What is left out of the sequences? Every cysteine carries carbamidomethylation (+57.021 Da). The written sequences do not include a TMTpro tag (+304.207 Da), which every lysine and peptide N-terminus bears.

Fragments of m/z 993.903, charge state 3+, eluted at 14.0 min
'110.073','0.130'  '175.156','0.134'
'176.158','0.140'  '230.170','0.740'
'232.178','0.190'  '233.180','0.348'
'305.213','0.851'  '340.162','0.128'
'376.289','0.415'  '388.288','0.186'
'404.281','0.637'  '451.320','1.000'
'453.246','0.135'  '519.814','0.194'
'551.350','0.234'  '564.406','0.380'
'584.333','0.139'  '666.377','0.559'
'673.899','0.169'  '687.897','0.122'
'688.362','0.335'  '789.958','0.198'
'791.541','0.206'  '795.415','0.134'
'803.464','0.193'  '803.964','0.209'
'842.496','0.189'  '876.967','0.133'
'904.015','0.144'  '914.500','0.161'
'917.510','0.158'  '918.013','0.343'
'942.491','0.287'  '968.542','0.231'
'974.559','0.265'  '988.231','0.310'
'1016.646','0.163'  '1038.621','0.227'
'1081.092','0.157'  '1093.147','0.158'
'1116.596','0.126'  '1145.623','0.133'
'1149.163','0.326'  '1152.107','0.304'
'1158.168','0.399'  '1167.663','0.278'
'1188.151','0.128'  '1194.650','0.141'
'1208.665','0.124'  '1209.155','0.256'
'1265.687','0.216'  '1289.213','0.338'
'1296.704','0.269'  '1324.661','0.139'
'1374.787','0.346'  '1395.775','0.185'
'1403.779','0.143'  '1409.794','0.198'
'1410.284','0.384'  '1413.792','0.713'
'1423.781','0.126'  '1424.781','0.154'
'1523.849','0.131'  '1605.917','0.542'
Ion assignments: 451.320 y1; 564.406 y2; 791.541 y4; 1016.646 y6; 1167.663 y7; 584.333 y7^2; 1296.704 y8; 1395.775 y9; 1605.917 y11; 803.464 y11^2; 1093.147 y13^2; 404.281 b1; 551.350 b2; 666.377 b3; 795.415 b4; 942.491 b5; 1374.787 b6; 687.897 b6^2; 842.496 b9^2; 1152.107 b14^2; 1208.665 b15^2; 1149.163 y14-NH3^2; 376.289 a1; 988.231 parent-NH3^3; 340.162 PQN internal; 453.246 PQNL internal; 305.213 tag ion; 803.964 y11^2 isotope
Call: VFDEFKPLVEEPQNLIK and a sodium ion in place of a proton (+21.982 Da), position not fixed by the fragments
Posterior probability: 90%
Organism: Homo sapiens

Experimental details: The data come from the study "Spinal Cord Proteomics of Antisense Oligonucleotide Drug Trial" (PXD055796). This sample is of Homo sapiens origin. Experimental condition: run type: fraction series; material: spinal cord tissue; extract: high-pH reversed-phase peptide fraction; fraction: 06. Proteolysis: trypsin. These are HCD spectra acquired on Orbitrap Astral.